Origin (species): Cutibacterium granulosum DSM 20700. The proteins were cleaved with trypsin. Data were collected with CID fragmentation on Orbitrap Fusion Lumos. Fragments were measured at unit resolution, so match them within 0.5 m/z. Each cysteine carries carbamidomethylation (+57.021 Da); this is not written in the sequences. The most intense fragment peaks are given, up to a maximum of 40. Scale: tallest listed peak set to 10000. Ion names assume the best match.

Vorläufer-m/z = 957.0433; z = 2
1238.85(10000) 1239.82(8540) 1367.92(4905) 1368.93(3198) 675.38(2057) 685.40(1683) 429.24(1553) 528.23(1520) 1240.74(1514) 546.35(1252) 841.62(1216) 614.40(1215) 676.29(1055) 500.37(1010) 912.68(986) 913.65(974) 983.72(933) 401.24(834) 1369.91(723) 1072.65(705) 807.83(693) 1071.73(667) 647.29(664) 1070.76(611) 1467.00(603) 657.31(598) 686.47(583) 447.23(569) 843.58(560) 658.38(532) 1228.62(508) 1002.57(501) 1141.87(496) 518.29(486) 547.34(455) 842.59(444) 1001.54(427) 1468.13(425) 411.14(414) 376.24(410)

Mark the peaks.
614.40 -> y6+ | 685.40 -> y7+ +A | 841.62 -> y9+ +GV | 912.68 -> y10+ +A | 983.72 -> y11+ +A | 1070.76 -> y12+ +S | 1141.87 -> y13+ +A | 1238.85 -> y14+ +P | 1367.92 -> y15+ +E | 1467.00 -> y16+ +V | 807.83 -> y17++ +F | 447.23 -> b4+ | 546.35 -> b5+ +V | 675.38 -> b6+ +E | 843.58 -> b8+ +PA | 1001.54 -> b10+ +SA | 1072.65 -> b11+ +A | 1228.62 -> b13+ +GV | 429.24 -> b4-H2O+ | 528.23 -> b5-H2O+ | 657.31 -> b6-H2O+ | 518.29 -> a5+ | 647.29 -> a6+ | 547.34 -> b5+ isotope | 676.29 -> b6+ isotope | 686.47 -> y7+ isotope | 842.59 -> y9+ isotope | 1239.82 -> y14+ isotope | 1368.93 -> y15+ isotope | 1468.13 -> y16+ isotope

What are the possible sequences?
EGIFVEPASAAGVAGLLALK
Assignment confidence: 0.99

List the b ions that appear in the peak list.
b4, b5, b6, b8, b10, b11 and b13.

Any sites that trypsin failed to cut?
No missed sites.

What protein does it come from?
Threonine synthase (H641_02028, U1FE72), residues 284 to 303 (not unique: other genes encoding it, 1).

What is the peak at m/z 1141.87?
m/z 1141.87 corresponds to y13+, i.e. the last 13 residues (ASAAGVAGLLALK), charge 1+.